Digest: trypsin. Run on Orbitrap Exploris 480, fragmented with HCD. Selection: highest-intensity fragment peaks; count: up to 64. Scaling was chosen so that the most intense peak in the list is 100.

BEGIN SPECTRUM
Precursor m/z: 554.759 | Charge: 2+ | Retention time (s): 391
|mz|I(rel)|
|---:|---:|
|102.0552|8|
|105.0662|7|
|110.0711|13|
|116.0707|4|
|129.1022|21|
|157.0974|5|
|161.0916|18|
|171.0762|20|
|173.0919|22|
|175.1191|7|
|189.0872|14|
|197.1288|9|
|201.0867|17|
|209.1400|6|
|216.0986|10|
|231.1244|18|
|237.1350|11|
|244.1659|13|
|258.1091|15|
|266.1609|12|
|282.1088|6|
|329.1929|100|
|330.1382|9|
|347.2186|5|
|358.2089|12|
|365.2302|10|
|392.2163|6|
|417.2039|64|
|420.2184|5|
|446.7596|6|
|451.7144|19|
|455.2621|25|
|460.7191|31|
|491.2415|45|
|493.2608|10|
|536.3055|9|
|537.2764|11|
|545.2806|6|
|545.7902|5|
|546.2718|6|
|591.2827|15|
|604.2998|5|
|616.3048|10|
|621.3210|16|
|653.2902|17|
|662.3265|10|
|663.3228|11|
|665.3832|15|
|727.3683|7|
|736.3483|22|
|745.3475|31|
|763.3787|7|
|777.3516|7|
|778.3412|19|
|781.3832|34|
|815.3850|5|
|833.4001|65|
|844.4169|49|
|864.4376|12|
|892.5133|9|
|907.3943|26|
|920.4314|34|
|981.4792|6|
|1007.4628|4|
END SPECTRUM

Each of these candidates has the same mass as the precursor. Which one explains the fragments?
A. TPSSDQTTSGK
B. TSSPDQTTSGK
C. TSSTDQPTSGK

Option B. Matched b and y ions per candidate: 5 for A, 10 for B and 7 for C.

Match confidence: 99%
Fragment annotation:
y4 392.2163
y5 493.2608
y6 621.3210
y7 736.3483
y8 833.4001
y8²⁺ 417.2039
y9 920.4314
y9²⁺ 460.7191
y10 1007.4628
b2 189.0872
y1-H2O 129.1022
y6-NH3 604.2998
y8-H2O 815.3850
y9-H2O²⁺ 451.7144
b2-H2O 171.0762
b3-H2O 258.1091
a2 161.0916
Probably mixed in: KHVEATDPGR [z=2] - y1 175.1191, b2 266.1609, y3 329.1929, b3 365.2302, y6 616.3048, y7 745.3475, b7 781.3832, y8 844.4169, y9 981.4792